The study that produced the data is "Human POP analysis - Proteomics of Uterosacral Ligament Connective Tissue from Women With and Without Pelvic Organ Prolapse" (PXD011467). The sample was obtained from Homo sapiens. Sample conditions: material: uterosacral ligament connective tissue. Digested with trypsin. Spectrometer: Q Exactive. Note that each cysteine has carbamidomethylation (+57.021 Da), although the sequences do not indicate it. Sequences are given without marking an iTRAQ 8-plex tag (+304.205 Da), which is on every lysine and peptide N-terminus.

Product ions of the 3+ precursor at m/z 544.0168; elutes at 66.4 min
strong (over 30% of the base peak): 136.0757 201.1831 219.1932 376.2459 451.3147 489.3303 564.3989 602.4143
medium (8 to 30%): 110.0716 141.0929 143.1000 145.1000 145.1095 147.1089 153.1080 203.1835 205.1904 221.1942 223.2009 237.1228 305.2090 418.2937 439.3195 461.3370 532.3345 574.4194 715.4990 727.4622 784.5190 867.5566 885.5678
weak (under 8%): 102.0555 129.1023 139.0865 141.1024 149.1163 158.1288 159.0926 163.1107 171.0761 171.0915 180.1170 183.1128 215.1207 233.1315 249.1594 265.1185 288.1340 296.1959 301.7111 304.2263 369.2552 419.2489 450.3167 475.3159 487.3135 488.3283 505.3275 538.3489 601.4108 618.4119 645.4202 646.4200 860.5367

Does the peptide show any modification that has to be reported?
Negative.

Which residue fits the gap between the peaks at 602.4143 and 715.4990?
The distance between the peaks is 113.0847, which fits the residue mass of leucine or isoleucine (L/I), 113.0841.

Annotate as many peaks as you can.
451.3147 -> y1 +K, 564.3989 -> y2 +I, 727.4622 -> y3 +Y, 376.2459 -> b1 +A, 489.3303 -> b2 +L, 602.4143 -> b3 +L, 715.4990 -> b4 +L, 784.5190 -> b5-H2O, 885.5678 -> b6-H2O, 461.3370 -> a2, 574.4194 -> a3, 237.1228 -> int TY-CO, 265.1185 -> int TY, 136.0757 -> imm(Y), 305.2090 -> whole tag

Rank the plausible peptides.
ALLLSTYIK [99%]

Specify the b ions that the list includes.
b1, b2, b3 and b4.

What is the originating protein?
AP-2 complex subunit alpha-1 (AP2A1, O95782), residues 539 to 547 (not unique: other genes encoding it, 1).

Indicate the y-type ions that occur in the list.
y1, y2 and y3.

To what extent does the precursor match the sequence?
Theory gives m/z 544.0182; the error is then -2.5 ppm.